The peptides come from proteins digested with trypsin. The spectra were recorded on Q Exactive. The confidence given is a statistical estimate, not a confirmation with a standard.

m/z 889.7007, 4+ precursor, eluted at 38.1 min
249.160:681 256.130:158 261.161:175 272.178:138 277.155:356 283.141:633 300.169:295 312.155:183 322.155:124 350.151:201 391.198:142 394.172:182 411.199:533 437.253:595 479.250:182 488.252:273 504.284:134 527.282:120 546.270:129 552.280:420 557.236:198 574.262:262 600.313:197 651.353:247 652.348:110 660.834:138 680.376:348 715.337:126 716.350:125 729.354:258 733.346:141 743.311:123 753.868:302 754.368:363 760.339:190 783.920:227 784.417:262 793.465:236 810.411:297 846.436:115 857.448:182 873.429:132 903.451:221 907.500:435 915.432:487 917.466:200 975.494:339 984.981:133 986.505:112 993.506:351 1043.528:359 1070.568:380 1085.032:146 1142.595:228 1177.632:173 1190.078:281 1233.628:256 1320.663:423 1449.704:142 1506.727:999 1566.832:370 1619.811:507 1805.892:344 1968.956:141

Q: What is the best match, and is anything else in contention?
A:
1. FIKDFPGTSLAPNAQYWLGESYYNLKDYVR [high]

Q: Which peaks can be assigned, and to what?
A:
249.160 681 n/a
256.130 158 int(PGT)
261.161 175 b(2)
272.178 138 n/a
277.155 356 n/a
283.141 633 int(APN)
300.169 295 n/a
312.155 183 n/a
322.155 124 int(YW-CO)
350.151 201 int(YW)
391.198 142 int(KDF)
394.172 182 n/a
411.199 533 int(PNAQ)
437.253 595 y(3)
479.250 182 n/a
488.252 273 b(9)-H2O^2
504.284 134 b(4)
527.282 120 int(PGTSLA)
546.270 129 n/a
552.280 420 y(4)
557.236 198 n/a
574.262 262 int(PNAQY)
600.313 197 n/a
651.353 247 b(5)
652.348 110 n/a
660.834 138 y(10)^2
680.376 348 y(5)
715.337 126 n/a
716.350 125 y(11)-H2O^2
729.354 258 n/a
733.346 141 n/a
743.311 123 n/a
753.868 302 y(12)^2
754.368 363 y(12)^2 isotope
760.339 190 int(PNAQYW)
783.920 227 n/a
784.417 262 n/a
793.465 236 y(6)
810.411 297 y(13)^2
846.436 115 n/a
857.448 182 n/a
873.429 132 n/a
903.451 221 y(14)^2
907.500 435 y(7)
915.432 487 n/a
917.466 200 n/a
975.494 339 b(9)-H2O
984.981 133 y(15)^2
986.505 112 n/a
993.506 351 b(9)
1043.528 359 n/a
1070.568 380 y(8)
1085.032 146 n/a
1142.595 228 n/a
1177.632 173 b(11)
1190.078 281 y(19)^2
1233.628 256 y(9)
1320.663 423 y(10)
1449.704 142 y(11)
1506.727 999 y(12)
1566.832 370 n/a
1619.811 507 y(13)
1805.892 344 y(14)
1968.956 141 y(15)

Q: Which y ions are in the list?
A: y3, y4, y5, y6, y7, y8, y9, y10, y11, y12, y13, y14, y15 and y19.

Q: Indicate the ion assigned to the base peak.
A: m/z 1506.727 is labelled y(12), which refers to the last 12 residues (GESYYNLKDYVR), charge 1+.

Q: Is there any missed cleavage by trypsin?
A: Cleavage did not occur after K3 and K26; the total is 2.